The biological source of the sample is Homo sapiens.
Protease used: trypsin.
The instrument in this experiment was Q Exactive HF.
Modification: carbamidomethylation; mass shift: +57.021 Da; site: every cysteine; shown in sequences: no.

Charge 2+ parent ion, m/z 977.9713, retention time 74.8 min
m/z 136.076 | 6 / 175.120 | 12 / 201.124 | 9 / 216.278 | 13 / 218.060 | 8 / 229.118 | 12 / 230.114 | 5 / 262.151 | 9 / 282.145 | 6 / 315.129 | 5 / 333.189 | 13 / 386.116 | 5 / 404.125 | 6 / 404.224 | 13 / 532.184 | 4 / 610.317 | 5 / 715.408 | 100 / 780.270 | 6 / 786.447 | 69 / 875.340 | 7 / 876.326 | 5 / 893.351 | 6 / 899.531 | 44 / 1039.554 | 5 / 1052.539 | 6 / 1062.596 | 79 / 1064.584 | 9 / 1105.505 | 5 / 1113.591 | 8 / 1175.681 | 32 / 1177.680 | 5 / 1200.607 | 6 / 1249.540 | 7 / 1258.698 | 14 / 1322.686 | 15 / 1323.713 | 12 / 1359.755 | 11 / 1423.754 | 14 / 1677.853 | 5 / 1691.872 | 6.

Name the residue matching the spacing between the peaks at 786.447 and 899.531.
A residue mass of 113.084, that of leucine or isoleucine (L/I), matches the observed gap of 113.084.

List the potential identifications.
GCGEQTM[+15.9949]IYLAPTLAASR
Probability correct: 0.99
Lower-ranked matches: none

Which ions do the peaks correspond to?
imm Y 136.076, y(1) 175.120, b(2) 218.060, int. QT 230.114, y(2) 262.151, int. GEQ 315.129, y(3) 333.189, b(4)-H2O 386.116, b(4) 404.125, y(4) 404.224, b(5) 532.184, y(7) 715.408, b(7) 780.270, y(8) 786.447, b(8)-H2O 875.340, b(8)-NH3 876.326, b(8) 893.351, y(9) 899.531, y(10) 1062.596, b(10)-CH4SO 1105.505, y(11) 1175.681, y(13) 1423.754